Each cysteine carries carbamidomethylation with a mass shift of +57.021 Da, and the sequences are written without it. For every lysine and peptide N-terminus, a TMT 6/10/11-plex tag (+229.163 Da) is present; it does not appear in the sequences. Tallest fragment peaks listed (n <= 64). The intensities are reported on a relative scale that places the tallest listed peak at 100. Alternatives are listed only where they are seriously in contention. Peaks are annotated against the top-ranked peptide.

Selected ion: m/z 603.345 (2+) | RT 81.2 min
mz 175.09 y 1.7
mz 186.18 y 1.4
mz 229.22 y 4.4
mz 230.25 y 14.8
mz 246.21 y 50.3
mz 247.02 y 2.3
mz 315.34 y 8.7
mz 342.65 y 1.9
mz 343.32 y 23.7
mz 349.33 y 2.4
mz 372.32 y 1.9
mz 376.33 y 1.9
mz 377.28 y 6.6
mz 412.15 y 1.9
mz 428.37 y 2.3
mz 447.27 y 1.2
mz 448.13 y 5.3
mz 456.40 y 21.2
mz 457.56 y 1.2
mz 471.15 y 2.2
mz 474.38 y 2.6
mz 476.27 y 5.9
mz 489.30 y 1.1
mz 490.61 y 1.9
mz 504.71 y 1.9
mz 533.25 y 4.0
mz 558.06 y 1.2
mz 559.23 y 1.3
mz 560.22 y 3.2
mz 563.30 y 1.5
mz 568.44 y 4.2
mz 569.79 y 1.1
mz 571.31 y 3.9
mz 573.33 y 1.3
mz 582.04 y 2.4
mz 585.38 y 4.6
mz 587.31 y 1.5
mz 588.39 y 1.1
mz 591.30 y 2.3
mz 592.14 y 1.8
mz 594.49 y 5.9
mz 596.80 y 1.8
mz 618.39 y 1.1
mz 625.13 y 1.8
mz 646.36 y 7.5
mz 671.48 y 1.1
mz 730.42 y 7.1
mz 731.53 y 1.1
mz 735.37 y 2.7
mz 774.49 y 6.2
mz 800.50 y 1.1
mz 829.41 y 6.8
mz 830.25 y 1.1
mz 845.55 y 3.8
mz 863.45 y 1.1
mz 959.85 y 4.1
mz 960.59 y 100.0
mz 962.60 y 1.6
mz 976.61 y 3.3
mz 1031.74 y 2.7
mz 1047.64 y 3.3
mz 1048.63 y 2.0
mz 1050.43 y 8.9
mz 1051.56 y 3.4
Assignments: 960.59: b7, 246.21: y2, 343.32: y3-H2O, 646.36: b4, 730.42: y7, 829.41: y8, 377.28: b1, 774.49: b5, 476.27: b2, 594.49: prec-H2O++, 229.22: y2-NH3, 533.25: b3, 845.55: b6, 560.22: y5, 1031.74: b8, 349.33: a1, 731.53: y7 M+1, 830.25: y8 M+1
Proposed sequence: FVGIQADAR
Confidence: 99%
Mods: only the fixed ones
Elemental formula: C51[13C]4H89N14[15N]O15
Theoretical neutral mass: 1204.6767 Da
Order taken from the database: none

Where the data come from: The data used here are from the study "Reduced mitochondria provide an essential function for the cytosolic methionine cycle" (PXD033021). Material from Paratrimastix pyriformis was analysed. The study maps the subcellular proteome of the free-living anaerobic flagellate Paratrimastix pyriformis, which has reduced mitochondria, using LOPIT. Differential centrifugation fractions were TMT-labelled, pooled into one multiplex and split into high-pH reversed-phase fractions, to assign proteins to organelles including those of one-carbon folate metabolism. The sample: material: cells; tmt channels: differential centrifugation subcellular fractions (LOPIT). Proteins were proteolysed with trypsin. Fragmentation was carried out by CID, with Orbitrap Fusion as the instrument. MS2 resolution: low (0.5 m/z tolerance).